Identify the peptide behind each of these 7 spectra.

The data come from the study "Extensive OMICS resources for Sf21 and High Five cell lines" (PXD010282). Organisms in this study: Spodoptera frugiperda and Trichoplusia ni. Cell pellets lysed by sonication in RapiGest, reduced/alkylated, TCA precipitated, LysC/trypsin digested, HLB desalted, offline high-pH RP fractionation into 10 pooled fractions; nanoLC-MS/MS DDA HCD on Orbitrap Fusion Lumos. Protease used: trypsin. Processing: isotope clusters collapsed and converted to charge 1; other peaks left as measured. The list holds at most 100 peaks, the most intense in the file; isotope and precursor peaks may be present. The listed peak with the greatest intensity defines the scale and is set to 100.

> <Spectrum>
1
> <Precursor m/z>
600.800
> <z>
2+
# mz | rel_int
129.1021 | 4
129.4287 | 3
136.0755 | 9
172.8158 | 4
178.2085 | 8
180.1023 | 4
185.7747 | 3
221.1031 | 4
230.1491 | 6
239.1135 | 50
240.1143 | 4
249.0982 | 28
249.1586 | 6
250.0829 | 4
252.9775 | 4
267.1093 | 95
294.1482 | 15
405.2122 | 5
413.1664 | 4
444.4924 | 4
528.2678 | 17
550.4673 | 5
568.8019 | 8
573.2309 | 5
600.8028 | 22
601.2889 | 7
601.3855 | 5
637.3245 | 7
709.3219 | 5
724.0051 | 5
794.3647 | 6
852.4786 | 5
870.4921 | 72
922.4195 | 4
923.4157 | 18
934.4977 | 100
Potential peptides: {"HEPSITEIM(+15.99)K": 0.90}
Modifications: oxidation on M9
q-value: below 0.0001
Measured neutral mass: 1199.585 Da
Fragment ions: 129.1021: y1-H2O, 230.1491: y2-CH4SO, 239.1135: a2, 240.1143: a2 M+1, 249.0982: b2-H2O, 267.1093: b2, 294.1482: y2, 528.2678: PSITE internal, 568.8019: parent-CH4SO^2, 600.8028: parent^2, 637.3245: y5, 794.3647: b7, 870.4921: y8-CH4SO, 934.4977: y8

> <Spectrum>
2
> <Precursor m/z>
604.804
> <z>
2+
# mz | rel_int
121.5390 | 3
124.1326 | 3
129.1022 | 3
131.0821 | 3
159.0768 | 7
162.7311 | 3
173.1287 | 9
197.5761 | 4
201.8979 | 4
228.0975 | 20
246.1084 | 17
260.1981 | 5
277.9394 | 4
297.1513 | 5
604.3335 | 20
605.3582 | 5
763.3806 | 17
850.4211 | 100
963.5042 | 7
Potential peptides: {"TGSISADTSEIK": 0.90}
Modifications: none
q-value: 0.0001
Source protein: Rapamycin-insensitive companion of mTOR (LOC113494981, A0A7E5VM20)
Protein positions: 1215-1226
Measured neutral mass: 1207.593 Da
Fragment ions: 129.1022: y1-H2O, 131.0821: a2, 159.0768: b2, 228.0975: b3-H2O, 246.1084: b3, 260.1981: y2, 763.3806: y7, 850.4211: y8, 963.5042: y9

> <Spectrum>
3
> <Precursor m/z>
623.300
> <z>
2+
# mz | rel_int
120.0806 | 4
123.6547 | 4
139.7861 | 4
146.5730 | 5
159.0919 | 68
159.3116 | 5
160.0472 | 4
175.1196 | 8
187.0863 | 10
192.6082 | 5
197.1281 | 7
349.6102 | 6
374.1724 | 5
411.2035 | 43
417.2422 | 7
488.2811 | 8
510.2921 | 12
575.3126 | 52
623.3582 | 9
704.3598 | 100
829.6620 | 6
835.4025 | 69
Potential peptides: {"(-17.03)-QIWMESALER": 0.99}
Modifications: cyclisation to pyroglutamate on the N-terminus
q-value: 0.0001
Source protein: Nipped-B protein (LOC113506996, A0A7E5WYT9)
Protein positions: 540-549
Measured neutral mass: 1244.585 Da
Fragment ions: 159.0919: Imm-W, 175.1196: y1, 197.1281: a2, 411.2035: b3, 417.2422: y3, 488.2811: y4, 575.3126: y5, 704.3598: y6, 835.4025: y7

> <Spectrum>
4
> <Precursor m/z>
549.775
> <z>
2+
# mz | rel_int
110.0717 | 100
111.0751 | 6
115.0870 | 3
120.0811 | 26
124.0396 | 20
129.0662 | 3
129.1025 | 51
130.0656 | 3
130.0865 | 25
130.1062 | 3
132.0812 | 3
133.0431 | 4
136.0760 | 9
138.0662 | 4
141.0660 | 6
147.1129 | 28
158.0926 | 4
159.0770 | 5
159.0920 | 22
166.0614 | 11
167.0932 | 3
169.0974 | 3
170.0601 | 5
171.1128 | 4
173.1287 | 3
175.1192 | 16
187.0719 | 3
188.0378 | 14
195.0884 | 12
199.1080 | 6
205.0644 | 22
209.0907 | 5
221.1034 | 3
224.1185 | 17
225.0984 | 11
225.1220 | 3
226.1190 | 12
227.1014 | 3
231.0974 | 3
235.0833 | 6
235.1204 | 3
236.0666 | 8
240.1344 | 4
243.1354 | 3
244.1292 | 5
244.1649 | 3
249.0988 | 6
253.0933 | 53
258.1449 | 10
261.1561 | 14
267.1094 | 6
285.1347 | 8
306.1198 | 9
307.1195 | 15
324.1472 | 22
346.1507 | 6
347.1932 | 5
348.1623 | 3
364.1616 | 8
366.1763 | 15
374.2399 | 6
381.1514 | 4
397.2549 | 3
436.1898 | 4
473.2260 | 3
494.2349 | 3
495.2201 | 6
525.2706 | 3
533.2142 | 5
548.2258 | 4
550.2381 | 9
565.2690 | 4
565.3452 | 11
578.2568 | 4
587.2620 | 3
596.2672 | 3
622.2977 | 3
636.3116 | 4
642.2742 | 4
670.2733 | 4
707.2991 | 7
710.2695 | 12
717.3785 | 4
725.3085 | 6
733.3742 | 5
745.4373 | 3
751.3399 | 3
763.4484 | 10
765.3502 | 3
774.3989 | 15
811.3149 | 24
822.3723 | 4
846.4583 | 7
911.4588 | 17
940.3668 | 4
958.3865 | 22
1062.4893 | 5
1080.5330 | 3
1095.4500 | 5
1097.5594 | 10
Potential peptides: {"DHLETELNK": 0.99}
Modifications: none
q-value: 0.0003
Measured neutral mass: 1097.535 Da
Fragment ions: 110.0717: Imm-H, 111.0751: Imm-H M+1, 129.1025: y1-H2O, 130.0865: y1-NH3, 130.1062: y1-H2O M+1, 147.1129: y1, 225.0984: a2, 235.0833: b2-H2O, 244.1292: y2-NH3, 253.0933: b2, 261.1561: y2, 366.1763: b3, 374.2399: y3, 473.2260: LETE internal, 495.2201: b4, 578.2568: b5-H2O, 596.2672: b5, 707.2991: b6-H2O, 725.3085: b6, 733.3742: y6, 846.4583: y7

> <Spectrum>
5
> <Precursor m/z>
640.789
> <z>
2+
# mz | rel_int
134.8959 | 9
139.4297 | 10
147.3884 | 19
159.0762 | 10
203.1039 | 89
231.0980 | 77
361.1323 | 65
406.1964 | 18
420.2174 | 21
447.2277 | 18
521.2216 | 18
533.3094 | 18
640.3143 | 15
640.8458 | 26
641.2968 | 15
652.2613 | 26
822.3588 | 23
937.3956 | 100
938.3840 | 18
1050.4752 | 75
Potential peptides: {"TEIDGLMDSDGK": 0.99}
Modifications: none
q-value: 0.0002
Source protein: Collagen alpha-1(I) chain-like isoform X1 (LOC113498103, A0A7E5VZS5)
Protein positions: 74-85
Measured neutral mass: 1279.563 Da
Fragment ions: 203.1039: a2, 231.0980: b2, 406.1964: y4, 521.2216: y5, 652.2613: y6, 937.3956: y9, 1050.4752: y10

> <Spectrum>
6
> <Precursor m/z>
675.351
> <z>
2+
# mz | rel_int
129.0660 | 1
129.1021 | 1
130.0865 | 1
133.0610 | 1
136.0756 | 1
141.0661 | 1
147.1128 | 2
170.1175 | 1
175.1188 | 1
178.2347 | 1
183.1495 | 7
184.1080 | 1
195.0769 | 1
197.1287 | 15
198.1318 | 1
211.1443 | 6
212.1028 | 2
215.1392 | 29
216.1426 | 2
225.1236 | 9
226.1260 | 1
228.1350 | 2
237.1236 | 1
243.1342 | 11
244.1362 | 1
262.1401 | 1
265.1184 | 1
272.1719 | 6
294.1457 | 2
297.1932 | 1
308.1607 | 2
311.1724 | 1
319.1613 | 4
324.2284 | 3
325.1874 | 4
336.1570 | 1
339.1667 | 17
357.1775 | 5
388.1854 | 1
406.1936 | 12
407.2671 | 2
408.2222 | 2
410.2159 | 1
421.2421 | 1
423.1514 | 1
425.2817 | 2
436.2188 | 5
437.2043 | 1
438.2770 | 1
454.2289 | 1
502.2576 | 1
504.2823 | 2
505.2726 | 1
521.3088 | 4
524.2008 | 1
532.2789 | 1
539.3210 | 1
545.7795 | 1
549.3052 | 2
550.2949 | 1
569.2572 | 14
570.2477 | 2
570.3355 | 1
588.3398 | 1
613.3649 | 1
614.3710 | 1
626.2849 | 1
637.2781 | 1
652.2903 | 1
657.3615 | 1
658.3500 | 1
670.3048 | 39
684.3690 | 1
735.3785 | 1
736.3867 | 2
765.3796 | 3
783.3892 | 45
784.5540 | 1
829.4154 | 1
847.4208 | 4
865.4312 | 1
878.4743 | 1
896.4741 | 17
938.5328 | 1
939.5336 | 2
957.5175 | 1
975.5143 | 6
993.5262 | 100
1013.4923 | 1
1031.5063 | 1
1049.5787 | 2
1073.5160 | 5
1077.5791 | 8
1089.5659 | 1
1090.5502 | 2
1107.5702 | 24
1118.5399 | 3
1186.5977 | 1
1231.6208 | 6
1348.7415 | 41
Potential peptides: {"ELNPLLTYSGDK": 0.99}
Modifications: none
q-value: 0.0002
Measured neutral mass: 1348.687 Da
Fragment ions: 129.1021: y1-H2O, 130.0865: y1-NH3, 136.0756: Imm-Y, 147.1128: y1, 183.1495: PL-CO internal, 184.1080: NP-CO internal, 211.1443: PL internal, 212.1028: NP internal, 215.1392: a2, 216.1426: a2 M+1, 225.1236: b2-H2O, 226.1260: b2-H2O M+1, 228.1350: LN internal, 237.1236: TY-CO internal, 243.1342: b2, 244.1362: b2 M+1, 262.1401: y2, 265.1184: TY internal, 319.1613: y3, 324.2284: PLL internal, 325.1874: LNP internal, 339.1667: b3-H2O, 357.1775: b3, 388.1854: y4-H2O, 406.1936: y4, 423.1514: YSGD internal, 436.2188: b4-H2O, 437.2043: b4-NH3, 454.2289: b4, 545.7795: y10-NH3^2, 549.3052: b5-H2O, 569.2572: y5, 588.3398: PLLTY internal, 652.2903: y6-H2O, 670.3048: y6, 765.3796: y7-H2O, 783.3892: y7, 896.4741: y8, 975.5143: y9-H2O, 993.5262: y9, 1089.5659: y10-H2O, 1090.5502: y10-NH3, 1107.5702: y10

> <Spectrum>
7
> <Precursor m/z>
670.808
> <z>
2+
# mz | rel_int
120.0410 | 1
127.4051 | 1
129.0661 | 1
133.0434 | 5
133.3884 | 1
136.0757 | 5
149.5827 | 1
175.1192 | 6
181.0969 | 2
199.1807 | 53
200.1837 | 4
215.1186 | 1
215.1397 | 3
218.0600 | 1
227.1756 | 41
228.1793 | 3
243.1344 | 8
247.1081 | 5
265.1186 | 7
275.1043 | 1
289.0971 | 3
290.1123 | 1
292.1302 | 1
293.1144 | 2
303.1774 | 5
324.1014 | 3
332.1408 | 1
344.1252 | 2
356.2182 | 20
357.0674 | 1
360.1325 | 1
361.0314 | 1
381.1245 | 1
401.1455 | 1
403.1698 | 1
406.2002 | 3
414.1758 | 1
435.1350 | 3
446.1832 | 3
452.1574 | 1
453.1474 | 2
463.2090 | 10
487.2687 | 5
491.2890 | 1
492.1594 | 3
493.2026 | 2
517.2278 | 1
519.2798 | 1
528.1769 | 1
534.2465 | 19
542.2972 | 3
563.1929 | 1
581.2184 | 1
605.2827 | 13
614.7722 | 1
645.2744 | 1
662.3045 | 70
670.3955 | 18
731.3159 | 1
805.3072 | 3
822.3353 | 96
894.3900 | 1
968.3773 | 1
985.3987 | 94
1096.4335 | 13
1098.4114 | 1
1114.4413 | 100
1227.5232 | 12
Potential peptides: {"LLEYC(+57.02)GAAC(+57.02)GAR": 0.99}
Modifications: carbamidomethylation on C5 and carbamidomethylation on C9
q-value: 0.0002
Source protein: NFX1-type zinc finger-containing protein 1-like (LOC113498514, A0A7E5W1E6)
Protein positions: 1529-1540
Measured neutral mass: 1339.601 Da
Fragment ions: 129.0661: GA internal, 133.0434: Imm-C(cam), 136.0757: Imm-Y, 175.1192: y1, 199.1807: a2, 200.1837: a2 M+1, 215.1397: LE-CO internal, 218.0600: C(+57.02)G internal, 227.1756: b2, 228.1793: b2 M+1, 243.1344: LE internal, 265.1186: EY-CO internal, 275.1043: EY-H2O internal, 289.0971: C(+57.02)GA internal, 293.1144: EY internal, 303.1774: y3, 324.1014: YC(+57.02) internal, 356.2182: b3, 360.1325: C(+57.02)GAA internal, 381.1245: YC(+57.02)G internal, 406.2002: LEY internal, 435.1350: EYC(+57.02)-H2O internal, 446.1832: y4-NH3, 452.1574: YC(+57.02)GA internal, 453.1474: EYC(+57.02) internal, 463.2090: y4, 491.2890: a4, 493.2026: y9^2, 519.2798: b4, 534.2465: y5, 605.2827: y6, 645.2744: y7-NH3, 662.3045: y7, 805.3072: y8-NH3, 822.3353: y8, 968.3773: y9-NH3, 985.3987: y9, 1096.4335: y10-H2O, 1114.4413: y10, 1227.5232: y11